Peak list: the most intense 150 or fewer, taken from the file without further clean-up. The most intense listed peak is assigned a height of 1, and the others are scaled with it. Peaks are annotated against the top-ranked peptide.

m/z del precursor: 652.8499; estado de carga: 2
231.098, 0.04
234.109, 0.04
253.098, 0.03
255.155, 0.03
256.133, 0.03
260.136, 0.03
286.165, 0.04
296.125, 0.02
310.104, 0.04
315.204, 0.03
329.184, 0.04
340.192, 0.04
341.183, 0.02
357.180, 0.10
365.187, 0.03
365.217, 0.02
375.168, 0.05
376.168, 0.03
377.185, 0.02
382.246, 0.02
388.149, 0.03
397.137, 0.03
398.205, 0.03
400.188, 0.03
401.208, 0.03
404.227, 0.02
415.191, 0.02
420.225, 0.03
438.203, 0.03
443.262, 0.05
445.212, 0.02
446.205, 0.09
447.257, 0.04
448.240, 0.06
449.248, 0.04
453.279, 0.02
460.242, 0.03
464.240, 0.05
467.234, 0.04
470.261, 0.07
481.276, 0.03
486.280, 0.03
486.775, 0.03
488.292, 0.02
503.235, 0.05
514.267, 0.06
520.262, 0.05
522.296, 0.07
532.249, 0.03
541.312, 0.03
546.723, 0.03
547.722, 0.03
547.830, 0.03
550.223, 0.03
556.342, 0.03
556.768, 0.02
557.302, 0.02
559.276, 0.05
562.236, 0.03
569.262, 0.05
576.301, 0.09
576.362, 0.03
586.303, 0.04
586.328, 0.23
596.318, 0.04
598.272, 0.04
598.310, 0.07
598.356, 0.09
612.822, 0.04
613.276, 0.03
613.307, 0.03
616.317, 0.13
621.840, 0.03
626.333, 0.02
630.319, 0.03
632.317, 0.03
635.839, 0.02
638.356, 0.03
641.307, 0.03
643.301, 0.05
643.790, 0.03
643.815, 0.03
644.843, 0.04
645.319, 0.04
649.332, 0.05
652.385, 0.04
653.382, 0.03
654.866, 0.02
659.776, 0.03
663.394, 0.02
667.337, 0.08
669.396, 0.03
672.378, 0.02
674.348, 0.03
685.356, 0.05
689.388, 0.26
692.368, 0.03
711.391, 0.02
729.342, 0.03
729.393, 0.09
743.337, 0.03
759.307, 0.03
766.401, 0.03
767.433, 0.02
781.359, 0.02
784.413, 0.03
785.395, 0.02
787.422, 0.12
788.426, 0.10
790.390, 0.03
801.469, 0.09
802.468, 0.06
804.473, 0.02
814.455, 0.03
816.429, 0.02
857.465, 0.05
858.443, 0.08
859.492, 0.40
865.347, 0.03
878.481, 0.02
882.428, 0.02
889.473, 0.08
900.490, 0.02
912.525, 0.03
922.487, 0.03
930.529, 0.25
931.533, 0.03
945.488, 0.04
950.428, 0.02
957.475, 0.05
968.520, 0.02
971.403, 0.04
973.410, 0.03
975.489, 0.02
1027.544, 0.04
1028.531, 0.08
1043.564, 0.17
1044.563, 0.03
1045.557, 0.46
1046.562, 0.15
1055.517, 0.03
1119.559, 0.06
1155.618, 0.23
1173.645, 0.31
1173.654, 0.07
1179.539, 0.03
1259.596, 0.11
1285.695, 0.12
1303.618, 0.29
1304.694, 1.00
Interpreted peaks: y4+ = 448.24 | y5+ +Q = 576.30 | y6+ +L = 689.39 | y8+ +GL = 859.49 | y9+ +A = 930.53 | y10+ +D = 1045.56 | y11+ +K = 1173.65 | b3+ +MKD = 375.17 | b4+ +A = 446.21 | b5+ +G = 503.24 | b6+ +L = 616.32 | b7+ +L = 729.39 | b8+ +Q = 857.47 | b10+ +SV = 1043.56 | b11++ +K = 586.33 | y5-NH3+ = 559.28 | y9-H2O+ = 912.53 | y10-H2O+ = 1027.54 | y10-NH3+ = 1028.53 | y10-H2O++ = 514.27 | y11-H2O+ = 1155.62 | b6-H2O+ = 598.31 | b7-H2O+ = 711.39 | b8-H2O++ = 420.23 | b9-NH3++ = 464.24 | prec+ = 1304.69 | int SVK = 315.20 | int LQS = 329.18 | int DAGL = 357.18 | int QSVK = 443.26 | b3+ M+1 = 376.17 | y9+ M+1 = 931.53 | b10+ M+1 = 1044.56 | y10+ M+1 = 1046.56
Best hit: MKDAGLLQSVKD
Estimated confidence: 99%
Modifications: none; Formula: C55H97N15O19S; Mass error: +3.6 ppm; Share of listed intensity explained: 51%; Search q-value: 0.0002; Precursor neutral mass: 1303.685 Da; Stretches of unproven order: S9-V10

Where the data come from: Cleaved with trypsin. MS/MS acquired on timsTOF Pro.